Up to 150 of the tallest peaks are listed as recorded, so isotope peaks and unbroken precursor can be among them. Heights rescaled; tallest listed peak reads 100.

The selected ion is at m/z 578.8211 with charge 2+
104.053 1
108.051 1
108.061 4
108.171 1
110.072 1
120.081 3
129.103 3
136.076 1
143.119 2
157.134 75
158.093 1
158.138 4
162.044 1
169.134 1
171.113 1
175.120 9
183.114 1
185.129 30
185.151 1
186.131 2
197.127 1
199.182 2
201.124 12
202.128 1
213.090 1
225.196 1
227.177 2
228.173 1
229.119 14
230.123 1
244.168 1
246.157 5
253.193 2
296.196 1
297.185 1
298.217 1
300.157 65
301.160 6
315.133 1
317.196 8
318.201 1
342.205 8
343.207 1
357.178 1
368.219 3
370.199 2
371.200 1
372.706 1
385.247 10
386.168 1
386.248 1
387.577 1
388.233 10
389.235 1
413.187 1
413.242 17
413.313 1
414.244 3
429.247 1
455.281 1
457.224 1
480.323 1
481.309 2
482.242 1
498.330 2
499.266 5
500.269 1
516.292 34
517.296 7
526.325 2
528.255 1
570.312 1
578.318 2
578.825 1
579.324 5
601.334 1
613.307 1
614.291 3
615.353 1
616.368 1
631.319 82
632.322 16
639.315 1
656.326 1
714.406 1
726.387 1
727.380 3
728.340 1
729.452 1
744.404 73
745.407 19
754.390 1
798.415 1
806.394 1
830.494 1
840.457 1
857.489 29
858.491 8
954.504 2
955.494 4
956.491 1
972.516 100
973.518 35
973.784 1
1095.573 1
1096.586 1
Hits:
#1 AIDLLDQAAAR 99%
Modifications: none
Error: +2.5 ppm
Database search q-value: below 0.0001
From protein: Clp protease ClpC (C3Y92_06035, A0A4P6HI48)
Order not shown by the fragments: A1-I2
What each peak is: {"157.134": "a2", "158.093": "y1-NH3", "158.138": "a2 iso1", "175.120": "y1", "185.129": "b2", "186.131": "b2 iso1", "199.182": "internal-LL-CO", "201.124": "internal-ID-CO", "202.128": "internal-ID-CO iso1", "227.177": "internal-LL", "229.119": "internal-ID", "230.123": "internal-ID iso1", "246.157": "y2", "300.157": "b3", "301.160": "b3 iso1", "315.133": "internal-DQA", "317.196": "y3", "318.201": "y3 iso1", "342.205": "internal-IDL", "343.207": "internal-IDL iso1", "357.178": "internal-LDQ", "372.706": "y7 2+", "385.247": "a4", "386.168": "internal-DQAA", "386.248": "a4 iso1", "388.233": "y4", "389.235": "y4 iso1", "413.242": "b4", "414.244": "b4 iso1", "429.247": "y8 2+", "498.330": "a5", "499.266": "y5-NH3", "500.269": "y5-NH3 iso1", "516.292": "y5", "517.296": "y5 iso1", "526.325": "b5", "570.312": "precursor-NH3 2+", "578.825": "precursor 2+", "613.307": "y6-H2O", "614.291": "y6-NH3", "631.319": "y6", "632.322": "y6 iso1", "726.387": "y7-H2O", "727.380": "y7-NH3", "744.404": "y7", "745.407": "y7 iso1", "840.457": "b8", "857.489": "y8", "858.491": "y8 iso1", "954.504": "y9-H2O", "955.494": "y9-NH3", "956.491": "y9-NH3 iso1", "972.516": "y9", "973.518": "y9 iso1"}

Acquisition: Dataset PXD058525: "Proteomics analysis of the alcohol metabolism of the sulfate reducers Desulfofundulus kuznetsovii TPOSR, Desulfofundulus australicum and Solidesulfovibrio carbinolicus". Sample details: material: cells; genotype: wild type; treatment: electron donor: methanol; dose: 20 mM; medium: sulfate basal medium with cobalt and vitamin B12; time: mid-exponential phase. Digestion enzyme: trypsin. Instrument: Orbitrap Exploris 480 (fragmentation by HCD).